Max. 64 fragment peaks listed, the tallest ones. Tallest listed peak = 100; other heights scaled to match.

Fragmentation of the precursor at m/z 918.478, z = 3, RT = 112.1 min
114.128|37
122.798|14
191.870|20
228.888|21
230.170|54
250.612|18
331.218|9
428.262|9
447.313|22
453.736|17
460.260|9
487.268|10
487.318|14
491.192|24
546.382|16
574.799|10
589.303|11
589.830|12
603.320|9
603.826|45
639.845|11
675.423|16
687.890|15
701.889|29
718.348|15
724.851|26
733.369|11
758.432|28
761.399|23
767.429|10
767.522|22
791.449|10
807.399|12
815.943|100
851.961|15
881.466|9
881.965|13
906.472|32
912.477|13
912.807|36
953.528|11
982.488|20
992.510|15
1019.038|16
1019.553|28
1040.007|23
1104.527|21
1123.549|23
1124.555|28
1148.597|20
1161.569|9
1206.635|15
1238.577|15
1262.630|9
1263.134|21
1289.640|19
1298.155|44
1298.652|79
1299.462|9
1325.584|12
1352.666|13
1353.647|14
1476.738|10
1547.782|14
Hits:
1. [TMT6plex]-TEEEMK[TMT6plex]PVLDMSDDEVK[TMT6plex]A (confidence 99%)
Elemental formula: C109[13C]12H200N23[15N]3O41S2; Calculated monoisotopic mass: 2752.4119 Da; Intensity explained: 46%; Bonds covered: 13 of 17; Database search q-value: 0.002; Neutral mass: 2752.412 Da; Termini: one end was not made by the enzyme; Residues the ladder does not order: M5-K6, P7-V8, S12-D13, K17-A18
Peak assignments: 230.170: intact tag | 331.218: b1 | 447.313: y2 | 460.260: b2 | 546.382: y3 | 589.303: b3 | 603.826: b6++ | 675.423: y4 | 701.889: b8++ | 718.348: b4 | 758.432: b9++ | 815.943: b10++ | 881.466: b11++ | 881.965: b11++ 13C | 912.477: precursor-H2O+++ | 912.807: precursor-NH3+++ | 982.488: b13++ | 992.510: y7 | 1040.007: b14++ | 1104.527: b15++ | 1123.549: y8 | 1124.555: y8 13C | 1206.635: b6 | 1238.577: y9 | 1547.782: y12

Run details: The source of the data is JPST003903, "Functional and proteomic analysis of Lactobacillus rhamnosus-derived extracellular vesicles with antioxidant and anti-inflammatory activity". Organism(s): Lacticaseibacillus rhamnosus. Sample conditions: strain: BS-Pro-8 (KCTC 15876BP); material: bacterial vesicles (extracellular vesicles and cell-derived vesicles, pooled); method: TMT 6-plex, nano-LC C18, Orbitrap Exploris 480; tmt channels: extracellular vesicles and cell-derived vesicles. Protease for the digest: trypsin. Fragmented by HCD.